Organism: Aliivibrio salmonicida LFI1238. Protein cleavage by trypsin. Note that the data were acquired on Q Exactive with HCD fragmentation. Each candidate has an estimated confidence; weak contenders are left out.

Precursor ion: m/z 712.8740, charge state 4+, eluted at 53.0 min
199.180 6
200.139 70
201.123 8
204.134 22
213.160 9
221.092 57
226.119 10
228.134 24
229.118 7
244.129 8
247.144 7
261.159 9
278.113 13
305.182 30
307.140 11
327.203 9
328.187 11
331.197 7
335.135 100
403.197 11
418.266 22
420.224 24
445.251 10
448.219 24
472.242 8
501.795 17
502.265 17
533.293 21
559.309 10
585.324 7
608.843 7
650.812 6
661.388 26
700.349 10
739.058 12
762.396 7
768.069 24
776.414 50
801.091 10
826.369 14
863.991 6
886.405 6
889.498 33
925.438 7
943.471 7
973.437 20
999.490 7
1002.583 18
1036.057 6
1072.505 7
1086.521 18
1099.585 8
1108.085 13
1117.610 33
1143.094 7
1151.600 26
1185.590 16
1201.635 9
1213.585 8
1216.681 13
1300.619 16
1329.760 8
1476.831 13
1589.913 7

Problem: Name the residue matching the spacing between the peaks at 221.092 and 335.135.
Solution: gap=114.043; residue=asparagine (N); residue mass=114.043

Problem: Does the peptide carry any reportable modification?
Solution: No modifications to list.

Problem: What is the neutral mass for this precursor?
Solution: With 1.00728 as the proton mass, (m/z − 1.00728) × 4 = 2847.467 Da.

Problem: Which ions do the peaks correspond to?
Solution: y2+ +GK = 204.13, y3+ +T = 305.18, y4+ +I = 418.27, y5+ +D = 533.29, y6+ +K = 661.39, y6++ = 331.20, y7+ +D = 776.41, y8+ +I = 889.50, y8++ = 445.25, y9+ +L = 1002.58, y9++ = 501.80, y10+ +D = 1117.61, y10++ = 559.31, y11+ +V = 1216.68, y11++ = 608.84, y12+ +L = 1329.76, y13+ +F = 1476.83, y14+ +L = 1589.91, y15++ +H = 863.99, y18++ +TEN = 1036.06, y20++ +GS = 1108.09, y20+++ = 739.06, y21++ +S = 1151.60, y21+++ = 768.07, y22+++ +V = 801.09, b2+ +GY = 221.09, b3+ +N = 335.14, b4+ +I = 448.22, y4-NH3++ = 201.12, y21-NH3++ = 1143.09, a3+ = 307.14, a4+ = 420.22, internal NI-CO = 200.14, internal IV = 213.16, internal NI = 228.13, internal DL = 229.12, internal DK = 244.13, internal LF = 261.16, internal YN = 278.11, internal NIV = 327.20, internal LVD = 328.19, internal IDKD = 472.24

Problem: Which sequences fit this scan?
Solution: GYNIVSGSTENHLFLVDLIDKDITGK (99%)